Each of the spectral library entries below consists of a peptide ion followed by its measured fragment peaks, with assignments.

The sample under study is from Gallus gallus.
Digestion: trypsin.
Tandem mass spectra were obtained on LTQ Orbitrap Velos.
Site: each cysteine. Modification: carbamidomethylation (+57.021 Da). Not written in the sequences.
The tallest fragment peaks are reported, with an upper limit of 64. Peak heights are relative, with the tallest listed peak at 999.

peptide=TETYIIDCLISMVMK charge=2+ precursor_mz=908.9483
[101.071] 210
[102.055] 152 imm(E)
[104.053] 94 imm(M)
[110.072] 105
[120.081] 797
[129.102] 221 y1-H2O
[130.087] 73 y1-NH3
[136.076] 294 imm(Y)
[143.118] 77
[147.077] 67
[147.113] 195 y1
[159.092] 80
[173.129] 120 int(IS-CO)
[175.119] 159
[185.092] 64
[185.129] 113
[197.129] 87
[199.181] 94 int(II-CO)
[201.124] 135 int(IS)
[203.103] 232 a2
[215.140] 131
[216.098] 65
[227.175] 106 int(II)
[228.134] 63
[229.118] 74 int(ID)
[231.097] 478 b2
[237.123] 129 int(TY-CO)
[242.150] 93
[243.132] 87
[249.161] 69
[265.118] 181 int(TY)
[272.173] 129
[278.154] 133 y2
[294.112] 103
[303.102] 102
[314.134] 375 b3-H2O
[332.145] 317 b3
[374.136] 102
[377.222] 105 y3
[378.203] 115 int(TYI)
[389.149] 64 int(IDC)
[449.202] 106
[477.197] 289 b4-H2O
[495.209] 179 b4
[502.232] 92 int(IIDC)
[508.262] 63 y4
[549.275] 81
[569.343] 137
[580.300] 70
[590.282] 134 b5-H2O
[595.295] 224 y5
[683.425] 101
[693.435] 157
[708.375] 113 y6
[794.480] 83
[825.388] 112
[981.494] 146 y8
[1069.509] 109
[1096.518] 627 y9
[1186.505] 75
[1209.604] 999 y10
[1215.577] 87
[1322.684] 391 y11
[1485.732] 127
Estimated probability: 0.99